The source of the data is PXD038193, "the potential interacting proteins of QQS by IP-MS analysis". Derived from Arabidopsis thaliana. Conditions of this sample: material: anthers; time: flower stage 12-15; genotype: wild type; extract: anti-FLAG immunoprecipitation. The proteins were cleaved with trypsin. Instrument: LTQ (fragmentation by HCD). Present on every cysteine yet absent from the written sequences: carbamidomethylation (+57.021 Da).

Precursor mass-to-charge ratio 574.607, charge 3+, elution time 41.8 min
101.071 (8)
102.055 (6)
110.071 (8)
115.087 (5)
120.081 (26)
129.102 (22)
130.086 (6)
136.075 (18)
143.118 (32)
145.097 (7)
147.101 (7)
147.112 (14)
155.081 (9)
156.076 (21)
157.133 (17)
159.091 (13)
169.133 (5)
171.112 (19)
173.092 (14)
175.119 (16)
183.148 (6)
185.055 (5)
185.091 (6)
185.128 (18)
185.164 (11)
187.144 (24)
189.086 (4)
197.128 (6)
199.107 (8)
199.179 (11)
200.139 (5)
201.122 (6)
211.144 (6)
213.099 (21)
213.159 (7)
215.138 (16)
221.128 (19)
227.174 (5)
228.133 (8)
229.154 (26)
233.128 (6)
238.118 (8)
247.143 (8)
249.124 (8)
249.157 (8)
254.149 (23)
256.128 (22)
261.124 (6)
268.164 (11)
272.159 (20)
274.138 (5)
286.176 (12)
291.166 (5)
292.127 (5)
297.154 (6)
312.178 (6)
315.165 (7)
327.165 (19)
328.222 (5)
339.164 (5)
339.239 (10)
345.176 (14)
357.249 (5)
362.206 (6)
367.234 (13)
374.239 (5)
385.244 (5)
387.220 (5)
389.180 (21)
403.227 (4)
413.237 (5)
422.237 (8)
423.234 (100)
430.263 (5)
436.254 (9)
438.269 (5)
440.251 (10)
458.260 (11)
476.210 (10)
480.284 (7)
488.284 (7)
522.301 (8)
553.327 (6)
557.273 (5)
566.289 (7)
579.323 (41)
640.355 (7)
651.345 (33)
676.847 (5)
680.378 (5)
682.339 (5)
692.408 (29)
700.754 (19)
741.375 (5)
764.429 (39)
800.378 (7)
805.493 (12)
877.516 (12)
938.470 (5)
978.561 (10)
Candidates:
  LAVDDFNFCQSIHR (prob. 90%)
Molecular formula: C75H112N22O23S | Intensity explained: 9% | Bond coverage: 5 of 13 | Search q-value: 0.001 | Residues the ladder does not order: L1-A2, V3-F8, Q10-I12
Peak identities: immonium Q 101.071, immonium H 110.071, immonium F 120.081, a2 157.133, y1 175.119, b2 185.128, y2 312.178, y5 640.355, y6 800.378
Further peaks fit a co-eluting peptide: GLTLLYNNLK, 2+, precursor 574.84. Ions: y1 147.112, b2 171.112, b3 272.159, y3 374.239, b4 385.244, y4 488.284, y5 651.345, y6 764.429, y7 877.516, y8 978.561